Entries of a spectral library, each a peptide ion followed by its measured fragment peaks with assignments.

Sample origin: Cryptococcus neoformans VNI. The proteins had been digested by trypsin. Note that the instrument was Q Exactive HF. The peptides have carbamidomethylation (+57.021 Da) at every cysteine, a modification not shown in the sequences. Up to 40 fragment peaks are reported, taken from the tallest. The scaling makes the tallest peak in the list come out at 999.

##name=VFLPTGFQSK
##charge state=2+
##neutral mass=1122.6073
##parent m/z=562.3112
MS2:
70.07  40 (imm P)
72.08  130 (imm V)
86.10  164 (imm L/I)
120.08  114 (imm F)
183.15  10 (internal-LP-CO)
186.12  11
199.11  15 (internal-PT)
211.14  16 (internal-LP)
212.49  63
212.50  12
219.15  414 (a2+)
233.16  18 (internal-FL-CO)
234.14  13 (y2+)
247.14  999 (b2+)
261.16  13 (internal-FL)
315.21  22
360.23  115 (b3+)
362.20  19 (y3+)
382.70  173 (y7++)
430.24  12 (y8-H2O++)
439.24  78 (y8++)
509.27  11 (y4+)
531.25  17 (internal-PTGFQ)
566.29  33 (y5+)
667.34  41 (y6+)
746.38  17 (y7-H2O+)
764.39  392 (y7+)
877.48  34 (y8+)
//
Reliability: near certain